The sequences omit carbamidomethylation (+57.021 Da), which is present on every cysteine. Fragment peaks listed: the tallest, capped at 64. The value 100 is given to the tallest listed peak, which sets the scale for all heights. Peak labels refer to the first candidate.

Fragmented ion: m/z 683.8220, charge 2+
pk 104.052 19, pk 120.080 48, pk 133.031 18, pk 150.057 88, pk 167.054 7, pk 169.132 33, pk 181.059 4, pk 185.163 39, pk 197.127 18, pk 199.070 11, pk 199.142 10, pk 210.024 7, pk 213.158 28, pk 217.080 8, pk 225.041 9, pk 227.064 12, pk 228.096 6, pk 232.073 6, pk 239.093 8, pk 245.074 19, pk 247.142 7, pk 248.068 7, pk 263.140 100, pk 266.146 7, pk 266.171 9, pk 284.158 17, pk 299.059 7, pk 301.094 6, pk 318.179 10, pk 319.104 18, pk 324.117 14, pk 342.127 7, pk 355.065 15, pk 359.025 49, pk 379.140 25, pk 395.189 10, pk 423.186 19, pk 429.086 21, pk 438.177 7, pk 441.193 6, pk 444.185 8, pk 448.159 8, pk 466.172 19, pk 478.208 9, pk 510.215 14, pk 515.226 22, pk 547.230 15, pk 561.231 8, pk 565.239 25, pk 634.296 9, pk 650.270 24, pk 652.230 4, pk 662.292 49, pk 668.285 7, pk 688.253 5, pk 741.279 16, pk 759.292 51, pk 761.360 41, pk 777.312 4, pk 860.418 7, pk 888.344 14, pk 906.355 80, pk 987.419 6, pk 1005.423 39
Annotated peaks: 150.06 is y1 +M | 263.14 is y2 +L | 245.07 is b2 +ED | 342.13 is b3 +P | 441.19 is b4 +V | 688.25 is b6 +SC | 759.29 is b7 +A | 906.36 is b8 +F | 1005.42 is b9 +V | 227.06 is b2-H2O | 324.12 is b3-H2O | 423.19 is b4-H2O | 510.22 is b5-H2O | 741.28 is b7-H2O | 888.34 is b8-H2O | 987.42 is b9-H2O | 217.08 is a2 | 169.13 is internal PV-CO | 185.16 is internal VL-CO | 197.13 is internal PV | 199.14 is internal VV | 213.16 is internal VL | 232.07 is internal CA | 247.14 is internal FV | 248.07 is internal SC | 266.15 is internal PVS-H2O | 284.16 is internal PVS | 301.09 is internal SCA-H2O | 318.18 is internal AFV | 319.10 is internal SCA | 379.14 is internal CAF | 444.19 is internal PVSC | 466.17 is internal SCAF | 478.21 is internal CAFV | 515.23 is internal PVSCA | 662.29 is internal PVSCAF | 104.05 is immonium M | 120.08 is immonium F
ID: EDPVSCAFVVLM (near certain, 99%)
Modified residues: only the fixed ones
Monoisotopic mass: 1365.6309 Da
Precursor mass error: -1.0 ppm
Bond coverage: 9 of 11
From protein: Caspase-14 (CASP14, P31944)
Cleavage: one end was not made by the enzyme

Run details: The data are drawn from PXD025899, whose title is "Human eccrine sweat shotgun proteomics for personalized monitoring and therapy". organism=Homo sapiens. Recorded for this sample: material: eccrine sweat; clinical group: healthy. The digesting enzyme was trypsin. Instrument = Q Exactive Plus. Fragment peaks have been charge-reduced to 1+ wherever their charge could be determined.